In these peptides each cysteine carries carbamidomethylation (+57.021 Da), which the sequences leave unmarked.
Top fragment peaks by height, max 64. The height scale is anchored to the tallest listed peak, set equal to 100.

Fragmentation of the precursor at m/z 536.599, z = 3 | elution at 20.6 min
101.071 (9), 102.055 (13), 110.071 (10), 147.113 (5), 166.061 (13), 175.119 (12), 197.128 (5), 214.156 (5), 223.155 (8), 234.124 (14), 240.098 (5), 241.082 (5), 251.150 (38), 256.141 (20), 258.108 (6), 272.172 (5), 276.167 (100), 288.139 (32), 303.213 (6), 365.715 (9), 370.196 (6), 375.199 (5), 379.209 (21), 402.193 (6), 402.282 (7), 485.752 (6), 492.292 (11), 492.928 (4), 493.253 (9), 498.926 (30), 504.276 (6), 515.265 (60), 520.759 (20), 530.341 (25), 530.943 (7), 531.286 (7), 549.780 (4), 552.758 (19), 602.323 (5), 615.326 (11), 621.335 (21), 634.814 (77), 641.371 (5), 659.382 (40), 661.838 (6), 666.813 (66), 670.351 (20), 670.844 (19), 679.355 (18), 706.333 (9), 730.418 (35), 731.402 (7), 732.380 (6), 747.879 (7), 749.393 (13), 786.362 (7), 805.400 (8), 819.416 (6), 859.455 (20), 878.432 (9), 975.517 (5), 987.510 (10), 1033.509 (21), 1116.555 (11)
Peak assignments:
102.06: imm E
175.12: y(1)
276.17: y(2)
288.14: b(4)^2
402.19: b(6)^2
504.28: y(4)
515.27: prec-CH4SO^3
552.76: b(9)^2
666.81: b(11)^2
706.33: y(6)
786.36: b(6)-NH3
805.40: y(7)
1033.51: y(9)
Candidates:
1) RRM(ox)DVEVSDIDTR, 99%
Modified residues: oxidation on M3 | Theoretical neutral mass: 1606.7733 Da | Intensity explained: 35% | From protein: Microtubule-binding protein (TGME49_249990, A0A125YQ73) | Protein positions: 283-295 | Neutral mass: 1606.775 Da | Order not shown by the fragments: R1-D4, V5-E6, S8-D9, I10-D11
Probable co-eluting peptide: LHQLEQEAEQVRK (3+, m/z 536.62): y(1) 147.11, b(2) 251.15, y(2) 303.21, b(3) 379.21, y(3) 402.28, b(4) 492.29, y(4) 530.34, b(5) 621.34, y(5) 659.38, y(6) 730.42, b(6) 749.39, y(7) 859.46, b(7) 878.43, y(9) 1116.56

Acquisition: Organism: Toxoplasma gondii ME49. Sample details: strain: ME49; extract: in-gel tryptic digest. The proteins were cleaved with trypsin. Tandem mass spectra were obtained on Orbitrap Eclipse.